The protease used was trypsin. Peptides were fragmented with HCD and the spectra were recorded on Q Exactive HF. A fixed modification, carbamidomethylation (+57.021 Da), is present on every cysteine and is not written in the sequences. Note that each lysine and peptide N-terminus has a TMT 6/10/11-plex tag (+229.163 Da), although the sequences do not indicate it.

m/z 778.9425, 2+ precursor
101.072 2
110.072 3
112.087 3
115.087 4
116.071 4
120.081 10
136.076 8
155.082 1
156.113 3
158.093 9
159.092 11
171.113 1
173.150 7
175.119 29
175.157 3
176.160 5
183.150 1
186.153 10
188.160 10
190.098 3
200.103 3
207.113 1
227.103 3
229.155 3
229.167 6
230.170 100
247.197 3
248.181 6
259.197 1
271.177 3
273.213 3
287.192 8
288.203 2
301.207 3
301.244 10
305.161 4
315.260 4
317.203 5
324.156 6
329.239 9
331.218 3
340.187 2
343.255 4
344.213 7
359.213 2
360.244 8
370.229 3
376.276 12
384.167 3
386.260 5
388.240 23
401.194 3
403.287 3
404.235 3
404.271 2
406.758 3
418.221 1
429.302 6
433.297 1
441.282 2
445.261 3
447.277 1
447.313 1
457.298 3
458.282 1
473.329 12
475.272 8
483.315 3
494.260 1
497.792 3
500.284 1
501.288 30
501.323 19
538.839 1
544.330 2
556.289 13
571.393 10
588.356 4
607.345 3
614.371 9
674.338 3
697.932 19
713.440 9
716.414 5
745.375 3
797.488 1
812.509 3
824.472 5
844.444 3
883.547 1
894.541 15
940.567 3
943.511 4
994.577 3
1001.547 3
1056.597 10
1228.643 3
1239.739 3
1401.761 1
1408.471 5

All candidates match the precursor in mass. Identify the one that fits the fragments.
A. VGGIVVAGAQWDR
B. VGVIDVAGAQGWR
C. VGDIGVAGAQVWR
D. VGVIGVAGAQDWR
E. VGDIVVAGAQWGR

Candidate E, VGDIVVAGAQWGR. Matched b and y ions stand at 4 for A, 12 for B, 8 for C, 4 for D and 16 for E.

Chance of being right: 0.99
Interpreted peaks: tag ion = 230.170, b3 = 501.288, y1 = 175.119, immonium W = 159.092, y10 = 1056.597, a1 = 301.244, y1-NH3 = 158.093, b4 = 614.371, b1 = 329.239, b5 = 713.440, b2 = 386.260, y9 = 943.511, b6 = 812.509, immonium R-NH3 = 112.087, y3-NH3 = 401.194, y7 = 745.375, y8 = 844.444, b8 = 940.567, y6 = 674.338, int AGA = 200.103, y12 = 1228.643, immonium Q = 101.072, b7 = 883.547, y3 = 418.221